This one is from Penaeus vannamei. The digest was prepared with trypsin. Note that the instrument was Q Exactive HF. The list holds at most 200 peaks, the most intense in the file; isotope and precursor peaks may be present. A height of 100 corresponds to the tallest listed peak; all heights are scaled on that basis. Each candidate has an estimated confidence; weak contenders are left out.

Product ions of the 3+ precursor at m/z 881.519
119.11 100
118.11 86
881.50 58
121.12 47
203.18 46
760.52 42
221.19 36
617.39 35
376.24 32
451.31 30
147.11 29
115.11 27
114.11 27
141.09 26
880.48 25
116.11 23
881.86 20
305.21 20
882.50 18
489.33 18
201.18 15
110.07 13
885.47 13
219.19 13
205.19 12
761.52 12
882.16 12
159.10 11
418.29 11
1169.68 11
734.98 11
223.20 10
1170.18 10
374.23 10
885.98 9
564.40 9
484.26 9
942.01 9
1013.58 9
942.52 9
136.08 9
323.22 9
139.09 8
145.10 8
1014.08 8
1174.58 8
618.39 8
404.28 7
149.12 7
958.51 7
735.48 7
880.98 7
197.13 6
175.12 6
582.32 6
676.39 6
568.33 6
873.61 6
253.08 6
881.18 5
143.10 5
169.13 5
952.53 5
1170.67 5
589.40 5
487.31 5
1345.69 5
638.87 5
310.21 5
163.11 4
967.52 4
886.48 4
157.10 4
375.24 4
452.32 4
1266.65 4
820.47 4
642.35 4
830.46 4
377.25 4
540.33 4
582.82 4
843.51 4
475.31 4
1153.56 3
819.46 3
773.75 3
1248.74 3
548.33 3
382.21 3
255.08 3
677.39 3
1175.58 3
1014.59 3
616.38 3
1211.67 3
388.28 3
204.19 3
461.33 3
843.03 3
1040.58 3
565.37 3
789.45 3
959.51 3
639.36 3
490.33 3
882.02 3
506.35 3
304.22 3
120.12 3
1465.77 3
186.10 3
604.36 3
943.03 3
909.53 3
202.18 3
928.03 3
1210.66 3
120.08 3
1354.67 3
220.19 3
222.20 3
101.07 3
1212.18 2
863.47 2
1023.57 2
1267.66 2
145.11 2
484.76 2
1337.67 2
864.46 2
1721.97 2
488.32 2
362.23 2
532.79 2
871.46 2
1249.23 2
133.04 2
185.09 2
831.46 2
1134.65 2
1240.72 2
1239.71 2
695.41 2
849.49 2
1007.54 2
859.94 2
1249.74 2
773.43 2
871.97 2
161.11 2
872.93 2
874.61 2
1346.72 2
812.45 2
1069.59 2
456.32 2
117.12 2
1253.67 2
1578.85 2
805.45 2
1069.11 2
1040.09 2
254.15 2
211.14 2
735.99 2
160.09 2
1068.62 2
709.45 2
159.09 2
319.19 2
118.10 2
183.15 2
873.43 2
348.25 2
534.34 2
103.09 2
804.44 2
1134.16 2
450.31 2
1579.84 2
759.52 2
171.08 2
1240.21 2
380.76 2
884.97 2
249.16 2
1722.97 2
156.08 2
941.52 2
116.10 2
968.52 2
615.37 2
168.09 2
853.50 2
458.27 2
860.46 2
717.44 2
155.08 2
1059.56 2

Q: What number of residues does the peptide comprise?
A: The peptide is 15 residues long.

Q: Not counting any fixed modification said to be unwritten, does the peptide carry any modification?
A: Yes, namely an iTRAQ 8-plex tag on the N-terminus, an iTRAQ 8-plex tag on K10 and an iTRAQ 8-plex tag on K15.

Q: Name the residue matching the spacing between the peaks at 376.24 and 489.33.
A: The observed gap, 113.09, agrees with the residue mass of leucine or isoleucine (L/I), 113.08.

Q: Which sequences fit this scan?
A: [+304.2054]-ALQPEDTDYK[+304.2054]IPVIK[+304.2054]
How sure: very strong

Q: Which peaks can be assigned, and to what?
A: 119.11 -> reporter ion; 118.11 -> reporter ion; 121.12 -> reporter ion; 760.52 -> y4; 617.39 -> b3; 376.24 -> b1; 451.31 -> y1; 115.11 -> reporter ion; 114.11 -> reporter ion; 116.11 -> reporter ion; 489.33 -> b2; 885.47 -> b10++; 761.52 -> y4 M+1; 734.98 -> y7++; 885.98 -> b10++ M+1; 564.40 -> y2; 942.01 -> b11++; 1013.58 -> y12++; 942.52 -> b11++ M+1; 136.08 -> Y immonium; 1014.08 -> y12++ M+1; 1174.58 -> b8; 618.39 -> b3 M+1; 958.51 -> b6; 735.48 -> y7++ M+1; 873.61 -> y5; 589.40 -> a3; 310.21 -> int(IPV); 886.48 -> b10++ M+2; 452.32 -> y1 M+1; 377.25 -> b1 M+1; 1175.58 -> b8 M+1; 1014.59 -> y12++ M+2; 461.33 -> a2; 843.03 -> y9++; 959.51 -> b6 M+1; 490.33 -> b2 M+1; 120.12 -> reporter ion; 943.03 -> b11++ M+2; 101.07 -> Q immonium; 1134.65 -> y14++ M+1; 874.61 -> y5 M+1; 117.12 -> reporter ion; 1069.11 -> y13-H2O++ M+1; 1040.09 -> b13++; 735.99 -> y7++ M+2; 1068.62 -> y13-H2O++; 709.45 -> int(YK[+304.2054]I); 118.10 -> reporter ion; 348.25 -> a1; 1134.16 -> y14++; 380.76 -> y4++; 116.10 -> reporter ion; 1059.56 -> b7

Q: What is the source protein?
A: Glucosylceramidase (C7M84_005257, A0A3R7P5P5), residues 172 to 186.

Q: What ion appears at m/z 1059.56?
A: m/z 1059.56 is due to b7, that is, the first 7 residues (ALQPEDT), charge 1+.